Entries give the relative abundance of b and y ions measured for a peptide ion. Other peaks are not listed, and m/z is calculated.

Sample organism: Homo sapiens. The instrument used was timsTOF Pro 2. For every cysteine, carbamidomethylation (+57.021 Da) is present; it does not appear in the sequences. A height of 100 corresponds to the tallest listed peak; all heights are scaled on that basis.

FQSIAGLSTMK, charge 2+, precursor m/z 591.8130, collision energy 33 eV
276.1343   39% (b2)
278.1533   38% (y2)
363.1663   46% (b3)
379.2010   85% (y3)
466.2330   62% (y4)
476.2504   20% (b4)
579.3171   11% (y5)
636.3385   66% (y6)
707.3756   100% (y7)
820.4597   27% (y8)
907.4918   74% (y9)

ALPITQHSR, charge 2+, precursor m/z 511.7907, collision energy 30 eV
262.1510   15% (y2)
399.2099   11% (y3)
527.2685   30% (y4)
628.3162   100% (y5)
741.4002   40% (y6)
838.4530   32% (y7)
951.5370   9% (y8)

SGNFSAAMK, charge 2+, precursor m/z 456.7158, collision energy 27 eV
259.1037   72% (b3)
278.1533   78% (y2)
349.1904   47% (y3)
420.2275   69% (y4)
507.2596   76% (y5)
635.2784   46% (b7)
654.3279   100% (y6)
766.3188   32% (b8)
768.3709   76% (y7)
825.3923   14% (y8)

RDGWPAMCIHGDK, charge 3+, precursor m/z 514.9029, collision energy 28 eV
258.1217   44% (b4 2+)
272.1353   6% (b2)
285.1557   45% (y5 2+)
306.6481   36% (b5 2+)
319.1612   30% (y3)
329.1568   31% (b3)
365.1711   28% (y6 2+)
407.6869   42% (b7 2+)
430.6913   36% (y7 2+)
456.2201   100% (y4)
514.7363   31% (y9 2+)
515.2361   69% (b4)
569.3042   34% (y5)
612.7737   14% (b10 2+)
683.3260   60% (b6)
729.3348   34% (y6)
814.3665   17% (b7)
860.3753   35% (y7)
931.4124   47% (y8)
974.3971   6% (b8)
1028.4652   8% (y9)

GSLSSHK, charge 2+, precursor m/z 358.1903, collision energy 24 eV
284.1717   35% (y2)
371.2037   26% (y3)
432.2089   6% (b5)
458.2358   100% (y4)
571.3198   41% (y5)
658.3519   14% (y6)

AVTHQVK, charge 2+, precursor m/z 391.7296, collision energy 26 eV
246.1812   22% (y2)
272.1605   18% (b3)
374.2398   63% (y3)
409.2194   27% (b4)
511.2987   93% (y4)
537.2780   7% (b5)
612.3464   100% (y5)
636.3464   13% (b6)
711.4148   31% (y6)

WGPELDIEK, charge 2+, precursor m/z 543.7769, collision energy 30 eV
244.1080   51% (b2)
276.1554   48% (y2)
389.2395   85% (y3)
470.2034   73% (b4)
504.2664   65% (y4)
617.3505   65% (y5)
698.3144   29% (b6)
746.3931   100% (y6)
811.3985   33% (b7)
843.4458   51% (y7)
900.4673   30% (y8)

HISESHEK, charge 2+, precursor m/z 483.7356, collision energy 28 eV
251.1503   41% (b2)
276.1554   24% (y2)
338.1823   58% (b3)
413.2143   35% (y3)
467.2249   33% (b4)
500.2463   59% (y4)
554.2569   24% (b5)
629.2889   24% (y5)
691.3158   43% (b6)
716.3210   89% (y6)
820.3584   40% (b7)
829.4050   100% (y7)

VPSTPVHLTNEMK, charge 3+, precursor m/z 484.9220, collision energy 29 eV
261.1230   40% (y4 2+)
278.1533   21% (y2)
385.2082   38% (b4)
436.7184   45% (y7 2+)
486.2526   55% (y8 2+)
521.2388   11% (y4)
534.7789   100% (y9 2+)
628.8188   21% (y11 2+)
677.3452   36% (y12 2+)
735.3705   45% (y6)
872.4294   43% (y7)
1068.5507   25% (y9)

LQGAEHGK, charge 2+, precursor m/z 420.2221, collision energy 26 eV
242.1499   33% (b2)
299.1714   17% (b3)
341.1932   40% (y3)
470.2358   33% (y4)
541.2729   8% (y5)
598.2944   100% (y6)
726.3529   26% (y7)

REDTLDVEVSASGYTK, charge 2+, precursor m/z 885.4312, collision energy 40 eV
401.1779   95% (b3)
468.2453   16% (y4)
713.3464   16% (y7)
730.3366   100% (b6)
812.4149   18% (y8)
829.4050   42% (b7)

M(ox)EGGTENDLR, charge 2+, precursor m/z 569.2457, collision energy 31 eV
277.0853   24% (b2)
288.2030   100% (y2)
334.1067   21% (b3)
391.1282   21% (b4)
403.2299   59% (y3)
492.1759   22% (b5)
517.2729   11% (y4)
621.2184   42% (b6)
646.3155   62% (y5)
747.3632   44% (y6)
804.3846   54% (y7)
850.2883   38% (b8)
861.4061   38% (y8)
990.4487   55% (y9)

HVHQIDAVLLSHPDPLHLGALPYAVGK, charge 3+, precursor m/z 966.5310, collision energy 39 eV
237.1346   75% (b2)
303.2027   100% (y3)
450.7379   92% (b8 2+)
502.2521   19% (b4)
563.8220   100% (b10 2+)
615.3362   43% (b5)
634.3559   79% (y6)
668.3928   96% (y13 2+)
724.3939   75% (b13 2+)
781.9073   75% (b14 2+)
875.4985   81% (y9)
955.5052   49% (b17 2+)

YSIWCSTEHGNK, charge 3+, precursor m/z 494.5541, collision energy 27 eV
251.1026   27% (b2)
455.2361   23% (y4)
466.6982   67% (y8 2+)
559.7378   100% (y9 2+)
616.2798   46% (y10 2+)
659.7959   93% (y11 2+)
685.3264   22% (y6)
772.3584   87% (y7)
932.3890   66% (y8)
1118.4684   33% (y9)